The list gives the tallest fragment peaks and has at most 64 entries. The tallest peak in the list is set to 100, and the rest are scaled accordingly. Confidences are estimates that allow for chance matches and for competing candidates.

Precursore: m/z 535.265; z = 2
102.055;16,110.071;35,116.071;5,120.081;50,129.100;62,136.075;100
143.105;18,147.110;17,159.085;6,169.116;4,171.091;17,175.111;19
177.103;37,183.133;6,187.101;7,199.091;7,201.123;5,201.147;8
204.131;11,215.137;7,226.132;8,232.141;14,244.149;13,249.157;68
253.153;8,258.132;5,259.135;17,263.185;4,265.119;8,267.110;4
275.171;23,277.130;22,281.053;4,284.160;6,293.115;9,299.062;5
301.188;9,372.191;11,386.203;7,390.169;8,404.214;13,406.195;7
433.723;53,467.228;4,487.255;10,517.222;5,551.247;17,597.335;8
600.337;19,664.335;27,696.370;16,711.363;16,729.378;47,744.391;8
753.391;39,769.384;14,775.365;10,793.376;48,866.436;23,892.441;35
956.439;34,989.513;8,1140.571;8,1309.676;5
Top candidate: IYELM(ox)EAGK
Certainty: firm, 99%
Modifications: oxidation on M5 | Formula: C47H76N10O16S | Share of listed intensity explained: 42% | Bonds covered: 7 of 8 | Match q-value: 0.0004
Peak annotations: 204.131 (y2+ +GK); 275.171 (y3+ +A); 404.214 (y4+ +E); 551.247 (y5+ +M(ox)); 664.335 (y6+ +L); 793.376 (y7+ +E); 956.439 (y8+ +Y); 406.195 (b3+ +IYE); 386.203 (y4-H2O+); 600.337 (y6-CH4SO+); 729.378 (y7-CH4SO+); 775.365 (y7-H2O+); 892.441 (y8-CH4SO+); 249.157 (a2+); 390.169 (internal ELM(ox)); 102.055 (E immonium); 136.075 (Y immonium)

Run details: Proteins were digested with trypsin.